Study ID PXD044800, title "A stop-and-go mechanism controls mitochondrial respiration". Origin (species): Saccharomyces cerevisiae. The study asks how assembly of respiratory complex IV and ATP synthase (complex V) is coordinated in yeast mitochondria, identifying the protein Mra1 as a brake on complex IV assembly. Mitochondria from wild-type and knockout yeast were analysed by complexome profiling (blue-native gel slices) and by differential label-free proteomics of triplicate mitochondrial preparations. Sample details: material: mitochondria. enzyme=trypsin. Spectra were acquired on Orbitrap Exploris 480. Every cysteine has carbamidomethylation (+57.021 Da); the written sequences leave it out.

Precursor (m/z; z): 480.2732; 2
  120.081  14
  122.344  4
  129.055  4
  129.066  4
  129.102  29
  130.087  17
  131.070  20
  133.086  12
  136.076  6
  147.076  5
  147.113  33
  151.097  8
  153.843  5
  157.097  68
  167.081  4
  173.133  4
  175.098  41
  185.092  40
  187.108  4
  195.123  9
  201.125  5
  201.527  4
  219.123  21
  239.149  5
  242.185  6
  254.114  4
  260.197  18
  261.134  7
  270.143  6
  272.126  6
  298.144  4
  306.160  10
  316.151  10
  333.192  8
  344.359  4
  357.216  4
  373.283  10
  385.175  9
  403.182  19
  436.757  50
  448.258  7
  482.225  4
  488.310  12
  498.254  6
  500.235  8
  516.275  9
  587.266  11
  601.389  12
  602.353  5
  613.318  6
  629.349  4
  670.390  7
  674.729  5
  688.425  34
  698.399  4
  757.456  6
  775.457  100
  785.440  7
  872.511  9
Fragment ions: 147.113 is y1+; 260.197 is y2+; 373.283 is y3+; 488.310 is y4+; 601.389 is y5+; 688.425 is y6+; 775.457 is y7+; 872.511 is y8+; 436.757 is y8++; 185.092 is b2+; 272.126 is b3+; 587.266 is b6+; 129.102 is y1-H2O+; 130.087 is y1-NH3+; 242.185 is y2-H2O+; 757.456 is y7-H2O+; 167.081 is b2-H2O+; 254.114 is b3-H2O+; 157.097 is a2+; 201.125 is internal-SL; 316.151 is internal-SLD; 403.182 is internal-SSLD; 500.235 is internal-PSSLD; 613.318 is internal-PSSLDI
First choice: SPSSLDILK
ID confidence: secure, 99%
Next best: none found
Intensity explained: 65%
Bonds covered: 8 of 8
Protein's organism: Saccharomyces cerevisiae
Precursor neutral mass: 958.532 Da
Order not shown by the fragments: none